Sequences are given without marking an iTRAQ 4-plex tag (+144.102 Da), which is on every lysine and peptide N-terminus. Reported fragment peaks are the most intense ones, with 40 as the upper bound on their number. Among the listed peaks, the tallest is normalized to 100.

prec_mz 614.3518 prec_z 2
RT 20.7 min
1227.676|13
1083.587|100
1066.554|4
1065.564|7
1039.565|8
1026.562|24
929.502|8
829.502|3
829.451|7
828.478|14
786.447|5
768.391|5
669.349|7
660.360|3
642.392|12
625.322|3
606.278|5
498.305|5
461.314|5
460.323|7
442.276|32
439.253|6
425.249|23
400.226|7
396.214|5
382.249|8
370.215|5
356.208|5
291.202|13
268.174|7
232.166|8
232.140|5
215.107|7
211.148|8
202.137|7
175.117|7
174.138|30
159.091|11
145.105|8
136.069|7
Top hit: GPTWTVPLGR (confidence 99%)
Modifications: only the fixed ones
Bond coverage: 7 of 9
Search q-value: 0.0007
Precursor neutral mass: 1226.689 Da
Identified fragments: y1 (175.117), y2 (232.140), y4 (442.276), y6 (642.392), y7 (828.478), y8 (929.502), y9 (1026.562), b1 (202.137), b3 (400.226), b6 (786.447), y2-NH3 (215.107), y4-NH3 (425.249), b5-H2O (669.349), b6-H2O (768.391), a1 (174.138), immonium W (159.091)

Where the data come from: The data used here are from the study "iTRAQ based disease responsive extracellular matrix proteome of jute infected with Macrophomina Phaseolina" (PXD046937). The specimen is from Corchorus olitorius. The study asks how the extracellular matrix (cell wall) proteome of jute seedlings changes over time after infection with the stem rot fungus Macrophomina phaseolina. An uninfected control and samples taken at 24, 48 and 96 hours post infection were labelled with iTRAQ 4-plex, pooled, split by SCX into eight fractions and analysed by LC-MS/MS, with four biological replicates described. Sample details: run type: fraction series; material: seedling extracellular matrix; extract: CaCl2-extracted cell wall proteins; itraq mix: uninfected control (114), Macrophomina phaseolina infected 24 h (115), 48 h (116), 96 h (117); fraction: SCX fraction 7. Cleaved with trypsin. Instrument | TripleTOF 6600.